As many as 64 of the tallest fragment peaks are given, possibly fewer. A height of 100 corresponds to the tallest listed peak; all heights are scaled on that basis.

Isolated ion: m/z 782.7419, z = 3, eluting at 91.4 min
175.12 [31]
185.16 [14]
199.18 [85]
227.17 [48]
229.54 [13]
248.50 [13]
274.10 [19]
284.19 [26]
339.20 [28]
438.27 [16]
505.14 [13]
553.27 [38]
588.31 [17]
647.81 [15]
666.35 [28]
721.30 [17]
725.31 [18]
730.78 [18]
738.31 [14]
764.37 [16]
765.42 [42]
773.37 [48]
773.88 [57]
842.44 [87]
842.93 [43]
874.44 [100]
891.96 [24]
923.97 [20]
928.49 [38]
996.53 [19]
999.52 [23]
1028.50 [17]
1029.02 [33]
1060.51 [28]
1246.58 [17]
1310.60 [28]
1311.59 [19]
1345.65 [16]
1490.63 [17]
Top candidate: ILGESVPLQVLEEQNKGM(+15.99)M(+15.99)AK
Assignment confidence: highly likely, 90%
Elemental formula: C100H172N26O34S2 | Calculated mass: 2345.1971 Da | Explained intensity: 34% | Bond coverage: 5 of 20 | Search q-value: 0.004 | Protein match: Septum site-determining protein MinD (BATR1942_11760, A0ABN3ZBF1) | Protein positions: 239-259 | Species: Bacillus atrophaeus | Measured neutral mass: 2345.204 Da
Marked peaks:
* 199.18 = a2
* 227.17 = b2
* 274.10 = internal GES
* 284.19 = b3
* 339.20 = internal PLQ
* 438.27 = internal VPLQ
* 874.44 = y15^2
* 923.97 = y16^2
* 1060.51 = y19^2
* 1310.60 = y11

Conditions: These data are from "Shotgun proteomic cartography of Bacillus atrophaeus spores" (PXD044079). Sample from Bacillus atrophaeus ATCC 9372. Sample conditions: strain: ATCC 9372; material: spores; extract: SDS-PAGE single band, trypsin digest. Enzyme: trypsin. Analysis was carried out on Q Exactive HF.